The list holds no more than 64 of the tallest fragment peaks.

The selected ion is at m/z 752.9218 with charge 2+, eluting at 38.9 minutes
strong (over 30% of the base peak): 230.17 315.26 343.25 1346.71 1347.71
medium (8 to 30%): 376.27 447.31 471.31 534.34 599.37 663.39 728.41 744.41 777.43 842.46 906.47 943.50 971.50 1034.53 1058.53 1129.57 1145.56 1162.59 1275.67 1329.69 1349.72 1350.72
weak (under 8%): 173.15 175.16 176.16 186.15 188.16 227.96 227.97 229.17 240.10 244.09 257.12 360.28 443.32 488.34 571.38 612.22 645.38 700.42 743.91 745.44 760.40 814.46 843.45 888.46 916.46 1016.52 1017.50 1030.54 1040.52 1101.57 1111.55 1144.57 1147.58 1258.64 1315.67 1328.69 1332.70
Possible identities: {"[TMT6plex]-IQQENESAK[TMT6plex]": "near certain"}
Formula: C58[13C]8H111N15[15N]2O22; Calculated monoisotopic mass: 1503.8299 Da; Intensity explained: 72%; Bonds covered: 8 of 8; From protein: Kinesin heavy chain (Khc, P17210); Position in protein: 493-501; Protein's organism: Drosophila melanogaster; Measured neutral mass: 1503.829 Da
Explained peaks: y1 +K[TMT6plex] (376.27), y2 +A (447.31), y3 +S (534.34), y4 +E (663.39), y5 +N (777.43), y6 +E (906.47), y7 +Q (1034.53), y8 +Q (1162.59), b1 +[TMT6plex]-I (343.25), b2 +Q (471.31), b3 +Q (599.37), b4 +E (728.41), b5 +N (842.46), b6 +E (971.50), b7 +S (1058.53), b8 +A (1129.57), y4-H2O (645.38), y5-NH3 (760.40), y6-H2O (888.46), y7-H2O (1016.52), y7-NH3 (1017.50), y8-H2O (1144.57), y8-NH3 (1145.56), b7-H2O (1040.52), b8-H2O (1111.55), a1 (315.26), a2 (443.32), a3 (571.38), a4 (700.42), a5 (814.46), a6 (943.50), a7 (1030.54), a8 (1101.57), precursor-H2O^2 (743.91), precursor-NH3^2 (744.41), EN internal (244.09), QQ internal (257.12), intact tag (230.17)

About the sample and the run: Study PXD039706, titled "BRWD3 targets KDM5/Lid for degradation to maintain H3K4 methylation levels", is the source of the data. The biological source of the sample is Drosophila melanogaster. Conditions of this sample: material: embryos; time: 18-24 h after egg laying; extract: anti-HA immunoprecipitation; mixed conditions: BRWD3-HA IP and Oregon-R control IP, 3 replicates each. Digestion: trypsin. The instrument was Orbitrap Fusion, and the fragmentation method was HCD.